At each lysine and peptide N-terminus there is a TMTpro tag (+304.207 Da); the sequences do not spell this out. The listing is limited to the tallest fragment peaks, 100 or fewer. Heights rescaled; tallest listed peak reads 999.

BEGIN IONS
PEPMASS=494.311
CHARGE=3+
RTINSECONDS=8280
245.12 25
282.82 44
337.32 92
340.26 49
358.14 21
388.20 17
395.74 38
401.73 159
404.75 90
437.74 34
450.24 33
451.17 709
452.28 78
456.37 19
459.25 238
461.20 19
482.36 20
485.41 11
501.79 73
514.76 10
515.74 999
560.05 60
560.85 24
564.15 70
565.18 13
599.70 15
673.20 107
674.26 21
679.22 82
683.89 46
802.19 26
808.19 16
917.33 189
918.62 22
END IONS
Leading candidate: AALIEDIK (confidence 98%)
Formula: C55[13C]14H119N11[15N]4O19
Theoretical neutral mass: 1479.9158 Da
Matched intensity: 88%
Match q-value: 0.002
Measured neutral mass: 1479.911 Da
Specificity: one end was not made by the enzyme
Residues whose order the peaks leave open: A1-L3
Peak labels: 337.32 b4++, 340.26 y3++, 401.73 b5++, 404.75 y4++, 450.24 b6-H2O++, 451.17 y1, 452.28 y1 M+1, 459.25 b6++, 515.74 b7++, 560.05 b3, 560.85 b3 M+1, 564.15 y2, 565.18 y2 M+1, 673.20 b4, 674.26 b4 M+1, 679.22 y3, 802.19 b5, 808.19 y4, 917.33 b6

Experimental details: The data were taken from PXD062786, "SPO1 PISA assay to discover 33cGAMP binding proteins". Source organism: Bacillus phage SPO1. Conditions of this sample: material: phage-infected cell lysate; extract: soluble protein after heat treatment (PISA); multiplexed conditions: buffer control, 3′3′-cGAMP 200 µM, 3′3′-cGG 200 µM; heat gradient 48–58 °C. The digesting enzyme was trypsin. Fragmentation: CID; instrument: Orbitrap Eclipse. Fragments were measured at unit resolution, so match them within 0.5 m/z.